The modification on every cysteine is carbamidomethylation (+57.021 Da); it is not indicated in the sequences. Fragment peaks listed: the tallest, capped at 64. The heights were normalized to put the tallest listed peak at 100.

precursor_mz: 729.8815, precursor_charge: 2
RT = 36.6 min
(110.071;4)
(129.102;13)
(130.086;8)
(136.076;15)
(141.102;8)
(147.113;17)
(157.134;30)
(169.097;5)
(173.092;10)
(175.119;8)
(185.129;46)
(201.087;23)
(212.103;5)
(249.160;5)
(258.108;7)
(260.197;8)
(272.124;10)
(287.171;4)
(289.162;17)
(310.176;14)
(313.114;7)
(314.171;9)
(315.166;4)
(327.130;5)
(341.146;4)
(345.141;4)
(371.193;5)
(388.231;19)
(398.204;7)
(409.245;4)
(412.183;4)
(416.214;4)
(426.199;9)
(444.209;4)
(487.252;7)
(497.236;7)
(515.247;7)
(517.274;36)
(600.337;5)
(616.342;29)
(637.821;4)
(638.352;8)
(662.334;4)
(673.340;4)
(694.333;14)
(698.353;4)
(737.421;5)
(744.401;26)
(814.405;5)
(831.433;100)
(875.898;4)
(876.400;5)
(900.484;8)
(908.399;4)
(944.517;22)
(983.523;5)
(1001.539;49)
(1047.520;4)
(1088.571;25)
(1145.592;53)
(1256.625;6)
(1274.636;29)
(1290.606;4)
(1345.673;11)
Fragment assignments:
157.134,a2
173.092,internal-AE-CO
175.119,y1
185.129,b2
201.087,internal-AE
258.108,internal-AEG
289.162,y2
314.171,b3
315.166,internal-SQV
345.141,internal-AEGS
371.193,b4
388.231,y3
444.209,internal-SQVE
487.252,a6
497.236,b6-H2O
515.247,b6
517.274,y4
616.342,y5
637.821,y12++
673.340,y13++
744.401,y6
814.405,y7-NH3
831.433,y7
944.517,y8
983.523,y9-H2O
1001.539,y9
1088.571,y10
1145.592,y11
1256.625,y12-H2O
1274.636,y12
1345.673,y13
Best hit: IAEGSGLSQVEVNR (very high)
Modified residues: none
Molecular formula: C60H103N19O23
Precursor mass error: +0.7 ppm
Intensity explained: 72%
Bond coverage: 13 of 13
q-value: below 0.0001
Neutral mass: 1457.748 Da
Stretches of unproven order: none
Probable second peptide in the scan: APNEM(ox)YVTQVYK [z=2] - y1 147.113, b2 169.097, y2 310.176, y3 409.245, b4 412.183, y5 638.352, y6 737.421, y7 900.484, y8 1047.520, y10 1290.606

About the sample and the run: Species listed for the study: Sulfurospirillum multivorans and Sulfurospirillum cavolei NBRC 109482. The proteins underwent trypsin digestion. The measurements used Orbitrap Fusion as the mass spectrometer and HCD for fragmentation.